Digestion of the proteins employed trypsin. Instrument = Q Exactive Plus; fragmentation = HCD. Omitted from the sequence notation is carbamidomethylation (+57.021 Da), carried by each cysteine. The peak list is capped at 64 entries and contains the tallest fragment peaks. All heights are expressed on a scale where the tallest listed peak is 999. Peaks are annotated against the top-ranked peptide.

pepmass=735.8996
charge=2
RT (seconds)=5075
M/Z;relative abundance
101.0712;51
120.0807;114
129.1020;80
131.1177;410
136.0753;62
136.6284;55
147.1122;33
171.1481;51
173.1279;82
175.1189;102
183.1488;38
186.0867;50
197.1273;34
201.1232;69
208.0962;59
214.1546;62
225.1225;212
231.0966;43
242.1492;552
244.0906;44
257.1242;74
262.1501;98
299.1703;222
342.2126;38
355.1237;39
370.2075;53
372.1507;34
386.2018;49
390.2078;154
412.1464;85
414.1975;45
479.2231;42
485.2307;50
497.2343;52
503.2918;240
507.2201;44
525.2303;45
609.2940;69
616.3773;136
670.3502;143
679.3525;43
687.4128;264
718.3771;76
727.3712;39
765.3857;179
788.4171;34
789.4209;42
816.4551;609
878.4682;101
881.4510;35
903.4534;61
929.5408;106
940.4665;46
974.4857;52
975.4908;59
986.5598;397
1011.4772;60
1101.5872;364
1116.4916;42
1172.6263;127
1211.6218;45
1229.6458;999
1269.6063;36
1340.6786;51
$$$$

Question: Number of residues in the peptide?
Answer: Residue count: 14.

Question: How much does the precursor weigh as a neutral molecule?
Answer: The calculation (m/z − 1.00728) × 2 returns 1469.785 Da.

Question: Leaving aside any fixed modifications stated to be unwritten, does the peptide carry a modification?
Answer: No, there is none to report.

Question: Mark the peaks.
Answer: 175.12 [y1] | 262.15 [y2] | 390.21 [y3] | 503.29 [y4] | 616.38 [y5] | 687.41 [y6] | 816.46 [y7] | 929.54 [y8] | 986.56 [y9] | 1101.59 [y10] | 1172.63 [y11] | 1229.65 [y12] | 679.35 [y13^2] | 242.15 [b2] | 299.17 [b3] | 370.21 [b4] | 485.23 [b5] | 1340.68 [y13-17] | 670.35 [y13-18^2] | 225.12 [b2-17] | 525.23 [b6-17] | 214.15 [a2] | 342.21 [a4] | 186.09 [int. QG] | 244.09 [int. GAD] | 257.12 [int. QGA] | 372.15 [int. QGAD] | 101.07 [imm(Q)]

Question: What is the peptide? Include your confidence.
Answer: LQGADGIEALLQSR
Estimated probability: 0.99
Other contenders: none close